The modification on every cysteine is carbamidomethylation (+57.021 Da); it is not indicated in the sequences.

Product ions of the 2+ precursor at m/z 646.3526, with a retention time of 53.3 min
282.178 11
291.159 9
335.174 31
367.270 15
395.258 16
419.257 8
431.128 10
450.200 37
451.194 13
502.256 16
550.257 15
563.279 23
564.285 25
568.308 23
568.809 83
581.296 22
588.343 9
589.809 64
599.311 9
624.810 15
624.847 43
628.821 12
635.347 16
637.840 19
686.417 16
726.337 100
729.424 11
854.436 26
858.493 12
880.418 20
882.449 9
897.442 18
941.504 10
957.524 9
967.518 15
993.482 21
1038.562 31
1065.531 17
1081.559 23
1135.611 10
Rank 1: LPALK(+43.01)YLDMGK
Assignment confidence: 70%
Could also be: (+43.01)-LPALKYLDMGK (15%)
Observed mass: 1290.691 Da
Fragment matches under the best match:
b3 282.178
y3 335.174
b4 395.258
y4 450.200
y5 563.279
b10-H2O 2+ 564.285
y10-NH3 2+ 581.296
y10 2+ 589.809
parent-NH3 2+ 637.840
y6 726.337
b6 729.424
y7-NH3 880.418
y7 897.442
b8 957.524
y8-NH3 993.482
y9 1081.559

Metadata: Recorded for this sample: organism: Macaca fascicularis; material: sperm. Proteolysis was carried out with trypsin. Data were collected on timsTOF Pro.